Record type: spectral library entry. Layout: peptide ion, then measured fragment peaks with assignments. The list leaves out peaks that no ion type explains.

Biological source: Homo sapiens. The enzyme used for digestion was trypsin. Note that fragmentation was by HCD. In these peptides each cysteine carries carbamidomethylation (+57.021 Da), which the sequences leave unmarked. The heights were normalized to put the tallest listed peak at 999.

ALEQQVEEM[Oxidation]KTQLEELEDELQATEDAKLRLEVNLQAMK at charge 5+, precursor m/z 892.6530
picco 129.102 int. 143 y1-H2O, picco 147.113 int. 146 y1, picco 157.133 int. 652 a2, picco 185.128 int. 424 b2, picco 200.103 int. 70 int(QA), picco 212.103 int. 143 int(TQ-H2O), picco 215.139 int. 151 int(LE-CO), picco 227.066 int. 76 int(ED-H2O)
picco 230.114 int. 96 int(TQ), picco 240.097 int. 284 int(EQ-H2O), picco 241.082 int. 93 int(EE-H2O), picco 242.150 int. 170 int(QL), picco 243.134 int. 262 int(LE), picco 245.076 int. 239 int(ED), picco 257.124 int. 159 int(QQ), picco 258.108 int. 222 int(EQ)
picco 259.093 int. 122 int(EE), picco 278.153 int. 170 y2, picco 314.171 int. 213 b3, picco 349.190 int. 144 y3, picco 354.166 int. 120 int(LEE-H2O), picco 358.161 int. 161 int(VEE), picco 371.193 int. 96 int(LEQ), picco 372.177 int. 207 int(LEE)
picco 374.119 int. 126 int(EDE), picco 442.229 int. 185 b4, picco 477.250 int. 92 y4, picco 487.203 int. 182 int(ELED), picco 570.288 int. 191 b5, picco 669.359 int. 216 b6, picco 686.703 int. 96 y18+++, picco 757.445 int. 186 y13++
picco 803.443 int. 129 y7, picco 814.960 int. 154 y14++, picco 815.460 int. 201 y14++ 13C, picco 879.476 int. 245 y15++, picco 886.462 int. 72 y23+++, picco 901.927 int. 84 b15++, picco 902.427 int. 102 b15++ 13C, picco 920.995 int. 88 y16-H2O++
picco 929.472 int. 82 y24+++, picco 929.813 int. 178 y24+++ 13C, picco 930.005 int. 760 y16++, picco 965.524 int. 999 y17++, picco 1020.553 int. 191 y18-H2O++, picco 1021.038 int. 466 y18-NH3++, picco 1029.552 int. 910 y18++, picco 1086.098 int. 391 y19++
picco 1150.614 int. 89 y20++, picco 1199.620 int. 99 y21-NH3++, picco 1208.129 int. 265 y21++, picco 1263.637 int. 126 y22-H2O++, picco 1272.650 int. 283 y22++, picco 1329.182 int. 166 y23++, picco 1431.669 int. 73 b12, picco 1458.234 int. 85 y25++
Match probability: 99%

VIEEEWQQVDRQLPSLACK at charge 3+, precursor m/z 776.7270
picco 101.071 int. 28 Imm-Q, picco 102.055 int. 35 Imm-E, picco 129.102 int. 106 y1-H2O, picco 130.086 int. 79 y1-NH3, picco 133.043 int. 80 Imm-C(cam), picco 147.113 int. 208 y1, picco 157.133 int. 100 int(LA-CO), picco 159.091 int. 65 Imm-W
picco 173.128 int. 22 int(SL-CO), picco 185.129 int. 67 int(LA), picco 185.164 int. 999 a2, picco 201.123 int. 83 int(SL), picco 213.159 int. 383 b2, picco 215.139 int. 38 int(IE-CO), picco 231.096 int. 34 int(EE-CO), picco 241.081 int. 88 int(EE-H2O)
picco 243.133 int. 82 int(IE), picco 259.092 int. 78 int(EE), picco 289.132 int. 29 y2-H2O, picco 307.141 int. 148 y2, picco 338.178 int. 70 y6++, picco 342.200 int. 65 b3, picco 370.125 int. 26 int(EEE-H2O), picco 378.178 int. 124 y3
picco 388.136 int. 23 int(EEE), picco 471.244 int. 20 b4, picco 491.260 int. 39 y4, picco 536.799 int. 23 y9++, picco 578.290 int. 21 y5, picco 675.348 int. 328 y6, picco 699.366 int. 26 y12-NH3++, picco 707.867 int. 109 y12++
picco 763.396 int. 64 y13-NH3++, picco 771.901 int. 120 y13++, picco 864.936 int. 120 y14++, picco 929.468 int. 219 y15++, picco 993.987 int. 224 y16++, picco 1049.501 int. 80 y17-H2O++, picco 1050.005 int. 211 y17-NH3++, picco 1058.509 int. 547 y17++
picco 1059.008 int. 891 y17++ 13C
Match probability: 99%